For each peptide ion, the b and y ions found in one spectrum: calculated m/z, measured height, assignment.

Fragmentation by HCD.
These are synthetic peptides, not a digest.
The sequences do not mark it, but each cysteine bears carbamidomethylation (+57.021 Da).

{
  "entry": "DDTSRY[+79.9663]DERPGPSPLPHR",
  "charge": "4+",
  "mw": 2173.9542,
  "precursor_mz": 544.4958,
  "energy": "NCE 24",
  "peaks": [[175.119,0.02,"y1"],[205.119,0.14,"y3++"],[231.061,0.02,"b2"],[310.187,0.08,"y5++"],[312.178,0.02,"y2"],[409.231,0.95,"y3"],[414.895,0.08,"y11+++"],[519.539,0.10,"b13+++"],[522.315,0.04,"y4"],[551.890,0.06,"b14+++"],[589.584,0.02,"b15+++"],[609.725,0.02,"b9++"],[615.292,0.04,"y15+++"],[619.367,0.07,"y5"],[648.974,0.14,"y16+++"],[686.762,0.12,"b11++"],[778.804,1.00,"b13++"],[883.873,0.19,"b15++"],[933.299,0.07,"b7"]]
}

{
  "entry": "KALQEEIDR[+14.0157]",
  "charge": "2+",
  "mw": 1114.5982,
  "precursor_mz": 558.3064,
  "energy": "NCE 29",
  "peaks": [[189.135,0.33,"y1"],[200.139,0.15,"b2"],[304.162,0.07,"y2"],[313.223,0.15,"b3"],[417.246,0.12,"y3"],[441.282,0.02,"b4"],[458.740,0.04,"y7++"],[546.288,0.22,"y4"],[570.325,0.03,"b5"],[675.331,0.54,"y5"],[699.367,0.06,"b6"],[803.389,0.61,"y6"],[812.451,0.01,"b7"],[916.473,0.96,"y7"],[927.478,0.22,"b8"],[987.511,1.00,"y8"]]
}

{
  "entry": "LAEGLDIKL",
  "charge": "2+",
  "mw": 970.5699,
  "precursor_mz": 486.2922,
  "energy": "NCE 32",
  "peaks": [[132.102,0.26,"y1"],[185.128,1.00,"b2"],[260.197,0.88,"y2"],[314.171,0.06,"b3"],[371.193,0.04,"b4"],[373.281,0.43,"y3"],[488.308,0.25,"y4"],[599.304,0.17,"b6"],[601.392,0.08,"y5"],[658.413,0.48,"y6"],[787.456,0.76,"y7"],[840.483,0.05,"b8"],[858.493,0.81,"y8"]]
}

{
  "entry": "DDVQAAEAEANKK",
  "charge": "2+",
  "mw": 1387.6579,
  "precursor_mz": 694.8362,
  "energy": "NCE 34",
  "peaks": [[147.113,0.12,"y1"],[231.061,0.76,"b2"],[275.208,0.19,"y2"],[330.130,0.70,"b3"],[389.251,0.25,"y3"],[395.209,0.02,"y7++"],[430.727,0.02,"y8++"],[458.188,0.25,"b4"],[460.288,0.37,"y4"],[466.246,0.03,"y9++"],[529.225,0.30,"b5"],[579.809,0.14,"y11++"],[589.330,0.21,"y5"],[600.262,0.09,"b6"],[637.323,0.03,"y12++"],[660.367,0.46,"y6"],[729.305,0.03,"b7"],[789.410,0.40,"y7"],[800.342,0.01,"b8"],[860.447,0.82,"y8"],[931.484,1.00,"y9"],[1059.543,0.28,"y10"],[1158.611,0.02,"y11"]]
}

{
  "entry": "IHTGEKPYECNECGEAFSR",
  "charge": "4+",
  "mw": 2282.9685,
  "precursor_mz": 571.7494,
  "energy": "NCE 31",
  "peaks": [[175.119,0.11,"y1"],[205.113,0.04,"y3++"],[240.632,0.04,"y4++"],[251.150,0.45,"b2"],[262.151,0.24,"y2"],[333.682,0.02,"b6++"],[352.198,0.08,"b3"],[352.510,0.01,"b9+++"],[409.219,0.55,"y3"],[413.679,0.07,"y7++"],[463.740,0.06,"b8++"],[480.257,1.00,"y4"],[486.882,0.05,"b12+++"],[528.261,0.15,"b9++"],[538.262,0.08,"b5"],[608.277,0.16,"b10++"],[609.299,0.27,"y5"],[665.298,0.23,"b11++"],[666.321,0.87,"y6"],[729.820,0.22,"b12++"],[809.835,0.03,"b13++"],[826.351,0.24,"y7"],[838.346,0.06,"b14++"],[902.867,0.03,"b15++"],[926.473,0.02,"b8"],[1055.516,0.03,"b9"],[1215.546,0.01,"b10"]]
}

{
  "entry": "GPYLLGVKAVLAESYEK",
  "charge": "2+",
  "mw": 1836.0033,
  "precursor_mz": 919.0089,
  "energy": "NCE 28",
  "peaks": [[147.113,0.25,"y1"],[155.081,0.14,"b2"],[276.155,0.25,"y2"],[318.145,0.63,"b3"],[431.229,0.60,"b4"],[439.219,0.20,"y3"],[526.251,0.44,"y4"],[544.313,0.53,"b5"],[569.311,0.02,"y10++"],[601.334,0.24,"b6"],[647.356,0.06,"y12++"],[655.293,0.18,"y5"],[656.387,0.06,"b13++"],[700.403,0.51,"b7"],[703.898,0.22,"y13++"],[726.330,0.31,"y6"],[760.440,0.34,"y14++"],[828.498,0.10,"b8"],[839.415,0.31,"y7"],[841.972,0.09,"y15++"],[845.956,0.06,"b16++"],[890.498,0.06,"y16++"],[899.535,0.24,"b9"],[938.483,0.27,"y8"],[998.603,0.23,"b10"],[1009.520,0.60,"y9"],[1111.687,0.20,"b11"],[1137.615,0.69,"y10"],[1182.724,0.11,"b12"],[1236.683,0.19,"y11"],[1293.705,1.00,"y12"],[1311.767,0.18,"b13"],[1398.799,0.09,"b14"],[1406.789,0.36,"y13"],[1519.873,0.03,"y14"],[1561.862,0.05,"b15"],[1682.936,0.02,"y15"],[1690.905,0.06,"b16"]]
}

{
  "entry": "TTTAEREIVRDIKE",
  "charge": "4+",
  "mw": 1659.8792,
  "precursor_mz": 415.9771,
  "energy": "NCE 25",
  "peaks": [[148.060,0.15,"y1"],[203.103,0.09,"b2"],[276.155,0.02,"y2"],[389.239,0.05,"y3"],[429.574,0.01,"y10+++"],[436.764,0.02,"y7++"],[453.253,0.12,"y11+++"],[486.935,1.00,"y12+++"],[520.618,0.51,"y13+++"],[579.336,0.01,"y9++"],[643.857,0.01,"y10++"],[679.375,0.04,"y11++"],[729.899,0.02,"y12++"]]
}

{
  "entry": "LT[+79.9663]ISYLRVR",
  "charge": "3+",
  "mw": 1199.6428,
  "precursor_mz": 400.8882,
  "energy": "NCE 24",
  "peaks": [[175.119,0.07,"y1"],[274.187,0.02,"y2"],[295.105,0.06,"b2"],[353.722,0.06,"y5++"],[397.238,0.77,"y6++"],[453.780,1.00,"y7++"],[543.373,0.01,"y4"],[544.287,0.05,"y8++"],[793.468,0.03,"y6"]]
}